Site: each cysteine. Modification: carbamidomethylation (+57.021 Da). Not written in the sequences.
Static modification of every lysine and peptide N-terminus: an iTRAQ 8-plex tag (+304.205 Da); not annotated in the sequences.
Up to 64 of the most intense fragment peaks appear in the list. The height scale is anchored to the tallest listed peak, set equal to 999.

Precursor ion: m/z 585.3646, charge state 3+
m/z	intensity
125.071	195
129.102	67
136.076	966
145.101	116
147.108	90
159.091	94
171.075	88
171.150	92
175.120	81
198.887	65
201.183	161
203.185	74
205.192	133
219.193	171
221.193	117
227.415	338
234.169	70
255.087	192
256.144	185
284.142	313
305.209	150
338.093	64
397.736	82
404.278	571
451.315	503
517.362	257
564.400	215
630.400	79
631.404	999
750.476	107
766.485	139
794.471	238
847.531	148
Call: VINYIPWIK
Probability: 99%
Explained intensity: 59%
Bond coverage: 8 of 8
Measured neutral mass: 1753.072 Da
Stretches of unproven order: none
Peak labels:
Imm-Y	136.08
Imm-W	159.09
tag ion	305.21
b1	404.28
y1	451.32
b2	517.36
y2	564.40
b3	631.40
y3	750.48
b4	794.47
y4	847.53

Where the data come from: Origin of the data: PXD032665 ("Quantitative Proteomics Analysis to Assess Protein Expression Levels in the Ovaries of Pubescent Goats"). Origin (species): Capra hircus. Recorded for this sample: strain: Anhui white goat; material: ovary; itraq mix: prepubertal and pubertal ovaries. enzyme=trypsin. Acquisition was done on Q Exactive HF.